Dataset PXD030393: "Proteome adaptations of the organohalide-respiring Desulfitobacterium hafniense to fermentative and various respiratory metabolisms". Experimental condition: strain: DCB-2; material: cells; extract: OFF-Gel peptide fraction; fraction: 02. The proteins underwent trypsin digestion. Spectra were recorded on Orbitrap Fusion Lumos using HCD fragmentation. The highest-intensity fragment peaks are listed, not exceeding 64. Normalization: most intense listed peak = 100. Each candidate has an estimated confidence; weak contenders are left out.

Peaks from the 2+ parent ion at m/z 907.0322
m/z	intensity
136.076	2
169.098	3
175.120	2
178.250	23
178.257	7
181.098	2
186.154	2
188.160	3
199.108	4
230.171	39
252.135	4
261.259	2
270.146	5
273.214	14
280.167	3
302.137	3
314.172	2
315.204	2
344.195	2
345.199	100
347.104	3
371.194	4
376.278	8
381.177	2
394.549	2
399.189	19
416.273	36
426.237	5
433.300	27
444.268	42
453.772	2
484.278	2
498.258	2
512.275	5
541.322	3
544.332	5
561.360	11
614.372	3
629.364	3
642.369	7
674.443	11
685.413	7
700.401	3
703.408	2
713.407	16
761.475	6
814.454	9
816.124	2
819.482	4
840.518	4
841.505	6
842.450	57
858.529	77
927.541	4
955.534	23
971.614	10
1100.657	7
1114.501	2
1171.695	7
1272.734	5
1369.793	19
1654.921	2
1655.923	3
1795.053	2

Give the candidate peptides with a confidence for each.
1) [+229.1629]-DVPTAEIPSLQGK[+229.1629] (confidence 99%)

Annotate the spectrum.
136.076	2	?
169.098	3	?
175.120	2	?
178.250	23	?
178.257	7	?
181.098	2	int PT-H2O
186.154	2	?
188.160	3	?
199.108	4	int PT
230.171	39	whole tag
252.135	4	int PTA-H2O
261.259	2	?
270.146	5	int PTA
273.214	14	?
280.167	3	?
302.137	3	int TAE
314.172	2	int AEI
315.204	2	?
344.195	2	?
345.199	100	b1
347.104	3	?
371.194	4	?
376.278	8	y1
381.177	2	?
394.549	2	?
399.189	19	int PTAE
416.273	36	a2
426.237	5	int PSLQ
433.300	27	y2
444.268	42	b2
453.772	2	?
484.278	2	?
498.258	2	?
512.275	5	int PTAEI
541.322	3	b3
544.332	5	y3-NH3
561.360	11	y3
614.372	3	a4
629.364	3	?
642.369	7	b4
674.443	11	y4
685.413	7	a5
700.401	3	?
703.408	2	?
713.407	16	b5
761.475	6	y5
814.454	9	a6
816.124	2	?
819.482	4	?
840.518	4	y6-H2O
841.505	6	y6-NH3
842.450	57	b6
858.529	77	y6
927.541	4	a7
955.534	23	b7
971.614	10	y7
1100.657	7	y8
1114.501	2	?
1171.695	7	y9
1272.734	5	y10
1369.793	19	y11
1654.921	2	?
1655.923	3	?
1795.053	2	?